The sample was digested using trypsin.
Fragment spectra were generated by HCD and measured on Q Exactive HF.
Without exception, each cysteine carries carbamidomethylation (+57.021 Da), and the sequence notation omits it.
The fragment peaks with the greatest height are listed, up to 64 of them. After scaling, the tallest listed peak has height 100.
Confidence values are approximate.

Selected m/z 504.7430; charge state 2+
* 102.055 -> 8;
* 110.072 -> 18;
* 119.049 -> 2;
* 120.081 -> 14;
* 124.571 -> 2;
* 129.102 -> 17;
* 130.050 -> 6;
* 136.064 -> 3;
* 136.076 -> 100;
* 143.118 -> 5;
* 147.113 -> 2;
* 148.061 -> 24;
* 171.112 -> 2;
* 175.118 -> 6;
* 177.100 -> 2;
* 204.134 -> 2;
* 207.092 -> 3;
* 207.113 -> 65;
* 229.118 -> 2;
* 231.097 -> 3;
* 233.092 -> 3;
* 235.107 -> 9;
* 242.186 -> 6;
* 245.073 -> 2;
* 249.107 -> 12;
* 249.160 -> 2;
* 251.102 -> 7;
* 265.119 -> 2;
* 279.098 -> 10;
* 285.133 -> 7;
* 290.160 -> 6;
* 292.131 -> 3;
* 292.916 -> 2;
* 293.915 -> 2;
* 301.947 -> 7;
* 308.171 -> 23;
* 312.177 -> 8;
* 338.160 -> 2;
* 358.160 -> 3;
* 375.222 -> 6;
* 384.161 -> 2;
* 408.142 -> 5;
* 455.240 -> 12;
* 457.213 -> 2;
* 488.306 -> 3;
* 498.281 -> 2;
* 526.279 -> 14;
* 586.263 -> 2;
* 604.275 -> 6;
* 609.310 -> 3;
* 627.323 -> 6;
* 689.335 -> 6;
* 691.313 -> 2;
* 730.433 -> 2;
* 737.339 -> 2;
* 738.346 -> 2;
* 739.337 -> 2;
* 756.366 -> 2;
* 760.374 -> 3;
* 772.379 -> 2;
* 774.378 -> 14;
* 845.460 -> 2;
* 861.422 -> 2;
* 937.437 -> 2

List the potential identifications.
AYGIHFATE
Confidence: firm, 99%
Also possible: none found

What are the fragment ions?
Imm-E = 102.06; Imm-H = 110.07; Imm-F = 120.08; y1-H2O = 130.05; Imm-Y = 136.08; internal-GI-CO = 143.12; y1 = 148.06; internal-GI = 171.11; a2 = 207.11; y2-H2O = 231.10; b2 = 235.11; y2 = 249.11; internal-HF = 285.13; b3 = 292.13; internal-GIH = 308.17; internal-GIHF = 455.24; y5-H2O = 586.26; y5 = 604.28; b6 = 689.34; y7-H2O = 756.37; b7 = 760.37; y7 = 774.38; b8 = 861.42; y8 = 937.44

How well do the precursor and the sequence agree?
Since the calculated m/z is 504.7429, the error works out to +0.2 ppm.

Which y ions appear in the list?
y1, y2, y5, y7 and y8.